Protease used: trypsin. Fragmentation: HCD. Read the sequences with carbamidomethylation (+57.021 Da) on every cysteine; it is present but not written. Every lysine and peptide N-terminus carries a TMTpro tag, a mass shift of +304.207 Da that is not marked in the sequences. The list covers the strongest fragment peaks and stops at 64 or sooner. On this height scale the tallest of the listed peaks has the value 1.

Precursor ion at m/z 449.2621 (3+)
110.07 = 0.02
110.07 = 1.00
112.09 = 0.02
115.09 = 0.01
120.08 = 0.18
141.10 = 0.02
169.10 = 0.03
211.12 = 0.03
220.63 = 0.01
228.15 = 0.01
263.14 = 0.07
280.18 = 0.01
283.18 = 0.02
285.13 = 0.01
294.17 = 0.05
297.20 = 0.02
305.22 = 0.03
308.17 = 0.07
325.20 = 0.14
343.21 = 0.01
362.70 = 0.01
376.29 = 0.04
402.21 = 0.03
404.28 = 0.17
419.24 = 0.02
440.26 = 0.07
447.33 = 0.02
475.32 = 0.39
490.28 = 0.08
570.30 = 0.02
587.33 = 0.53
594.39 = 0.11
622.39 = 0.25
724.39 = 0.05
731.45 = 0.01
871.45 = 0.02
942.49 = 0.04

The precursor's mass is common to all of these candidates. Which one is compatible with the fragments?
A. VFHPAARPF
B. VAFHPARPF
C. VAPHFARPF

Option B, VAFHPARPF. b and y ion matches: 5 for A, 12 for B and 7 for C.

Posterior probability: 99%
Fragment assignments: {"263.14": "y(2)", "419.24": "y(3)", "490.28": "y(4)", "587.33": "y(5)", "294.17": "y(5) 2+", "724.39": "y(6)", "362.70": "y(6) 2+", "871.45": "y(7)", "942.49": "y(8)", "404.28": "b(1)", "475.32": "b(2)", "622.39": "b(3)", "402.21": "y(3)-NH3", "570.30": "y(5)-NH3", "376.29": "a(1)", "447.33": "a(2)", "594.39": "a(3)", "141.10": "internal PA-CO", "169.10": "internal PA", "228.15": "internal AR", "285.13": "internal FH", "325.20": "internal PAR", "110.07": "imm. H", "112.09": "imm. R-NH3", "120.08": "imm. F", "305.22": "whole tag"}